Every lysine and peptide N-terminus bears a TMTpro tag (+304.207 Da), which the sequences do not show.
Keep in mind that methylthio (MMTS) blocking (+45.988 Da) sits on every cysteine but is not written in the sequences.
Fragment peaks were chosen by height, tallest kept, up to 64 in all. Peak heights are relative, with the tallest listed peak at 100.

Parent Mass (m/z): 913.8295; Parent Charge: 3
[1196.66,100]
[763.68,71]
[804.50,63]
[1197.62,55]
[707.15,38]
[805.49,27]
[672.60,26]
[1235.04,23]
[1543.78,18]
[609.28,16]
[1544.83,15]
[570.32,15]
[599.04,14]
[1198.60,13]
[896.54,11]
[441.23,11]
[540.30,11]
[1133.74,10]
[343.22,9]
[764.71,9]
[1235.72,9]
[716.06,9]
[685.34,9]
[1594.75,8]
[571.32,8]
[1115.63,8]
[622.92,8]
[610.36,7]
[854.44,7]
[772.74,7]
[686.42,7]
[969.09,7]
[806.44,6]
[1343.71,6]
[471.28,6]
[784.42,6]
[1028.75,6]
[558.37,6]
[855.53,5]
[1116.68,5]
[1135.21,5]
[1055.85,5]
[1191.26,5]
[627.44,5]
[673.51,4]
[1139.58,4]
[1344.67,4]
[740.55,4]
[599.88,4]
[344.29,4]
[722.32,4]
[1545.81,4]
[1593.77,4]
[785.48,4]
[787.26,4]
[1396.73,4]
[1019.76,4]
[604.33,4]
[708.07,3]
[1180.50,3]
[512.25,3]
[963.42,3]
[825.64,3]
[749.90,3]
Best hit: AEVTVPDVEVSLPSVEVDVQAPR
Confidence in the match: 90%
Other contenders: none found
Calculated monoisotopic mass: 2738.4663 Da | Intensity explained: 70% | Bonds covered: 12 of 22
Fragment assignments: 343.22 = y3, 471.28 = y4, 570.32 = y5, 599.04 = y11(2+), 604.33 = b3, 672.60 = b10(2+), 685.34 = y6, 707.15 = b11-18(2+), 716.06 = b11(2+), 763.68 = b12-18(2+), 784.42 = y7, 785.48 = y7 13C, 804.50 = b5, 805.49 = b5 13C, 896.54 = y8-17, 1115.63 = b8, 1116.68 = b8 13C, 1135.21 = b19(2+), 1196.66 = y11, 1197.62 = y11 13C, 1235.04 = b21(2+), 1343.71 = b10, 1344.67 = b10 13C, 1396.73 = y13, 1543.78 = b12, 1544.83 = b12 13C

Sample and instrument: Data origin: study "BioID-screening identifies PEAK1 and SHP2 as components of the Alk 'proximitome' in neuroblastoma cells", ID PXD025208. Sampled organism(s): Homo sapiens. The digestion used trypsin. Instrument used: Orbitrap Fusion Lumos. Fragmentation used: CID. Fragment m/z values are accurate only to about 0.5.